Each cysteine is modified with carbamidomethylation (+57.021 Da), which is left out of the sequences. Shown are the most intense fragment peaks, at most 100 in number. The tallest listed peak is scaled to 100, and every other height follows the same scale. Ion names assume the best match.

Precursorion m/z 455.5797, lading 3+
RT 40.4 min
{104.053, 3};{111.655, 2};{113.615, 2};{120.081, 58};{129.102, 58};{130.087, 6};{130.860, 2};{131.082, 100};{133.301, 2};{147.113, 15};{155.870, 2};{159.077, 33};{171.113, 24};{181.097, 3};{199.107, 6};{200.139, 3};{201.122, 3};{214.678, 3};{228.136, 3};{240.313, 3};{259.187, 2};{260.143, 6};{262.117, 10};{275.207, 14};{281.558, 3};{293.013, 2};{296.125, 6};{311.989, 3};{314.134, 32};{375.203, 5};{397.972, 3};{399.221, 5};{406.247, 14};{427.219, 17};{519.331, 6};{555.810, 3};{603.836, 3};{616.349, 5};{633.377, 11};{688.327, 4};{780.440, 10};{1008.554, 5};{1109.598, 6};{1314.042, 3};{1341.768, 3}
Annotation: 147.113 y1, 275.207 y2, 406.247 y3, 519.331 y4, 633.377 y5, 780.440 y6, 1008.554 y8, 1109.598 y9, 603.836 y10^2, 159.077 b2, 129.102 y1-H2O, 130.087 y1-NH3, 616.349 y5-NH3, 131.082 a2, 228.136 a3, 171.113 int. PT-CO, 181.097 int. PT-H2O, 199.107 int. PT, 260.143 int. MK, 262.117 int. FN, 296.125 int. PTD-H2O, 314.134 int. PTD, 375.203 int. LFN, 427.219 int. PTDL, 688.327 int. PTDLFN, 104.053 M immonium, 120.081 F immonium
Possible identities:
* SAPTDLFNIMKK (99%)
Modifications: none
Calculated mass: 1363.7170 Da
Matched intensity: 90%
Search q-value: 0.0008
Residues whose order the peaks leave open: S1-A2, D5-L6

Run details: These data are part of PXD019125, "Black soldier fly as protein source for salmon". The sample comes from Salmo salar. Conditions of this sample: material: skin mucus; time: 7 weeks of feeding. For digestion, trypsin was used. Run on Q Exactive, fragmented with HCD.